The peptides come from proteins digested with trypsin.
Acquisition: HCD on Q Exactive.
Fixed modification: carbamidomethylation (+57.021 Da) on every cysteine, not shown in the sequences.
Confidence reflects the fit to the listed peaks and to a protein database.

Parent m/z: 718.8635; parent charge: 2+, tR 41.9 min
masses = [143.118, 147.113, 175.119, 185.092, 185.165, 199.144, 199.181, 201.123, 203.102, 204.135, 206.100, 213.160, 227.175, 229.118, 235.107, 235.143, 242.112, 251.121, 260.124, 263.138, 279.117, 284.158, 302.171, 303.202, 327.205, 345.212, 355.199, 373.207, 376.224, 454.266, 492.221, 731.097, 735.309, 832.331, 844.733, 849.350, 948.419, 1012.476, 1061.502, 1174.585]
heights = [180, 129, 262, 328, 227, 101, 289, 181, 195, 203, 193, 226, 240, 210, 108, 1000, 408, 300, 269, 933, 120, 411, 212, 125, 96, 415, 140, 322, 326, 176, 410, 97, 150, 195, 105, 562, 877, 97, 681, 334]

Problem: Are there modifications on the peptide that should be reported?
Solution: No, there is none to report.

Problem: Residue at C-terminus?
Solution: Arginine, written R.

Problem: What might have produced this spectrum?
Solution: YVILVNNEGMER
Reliability: 99%
Other contenders: none close

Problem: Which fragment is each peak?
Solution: [(175.119, "y1"), (185.165, "internal VI-CO"), (199.181, "internal IL-CO"), (213.160, "internal VI"), (227.175, "internal IL"), (235.143, "a2"), (263.138, "b2"), (327.205, "internal LVN"), (376.224, "b3"), (492.221, "y4"), (735.309, "y6"), (832.331, "y7-NH3"), (849.350, "y7"), (948.419, "y8"), (1061.502, "y9"), (1174.585, "y10")]

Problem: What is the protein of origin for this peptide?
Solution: Phosphoribosylformylglycinamidine synthase (MMYC01_209723, A0A175VPN0), residues 562 to 573.

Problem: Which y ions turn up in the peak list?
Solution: y1, y4, y6, y7, y8, y9 and y10.

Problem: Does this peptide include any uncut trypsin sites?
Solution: It has none.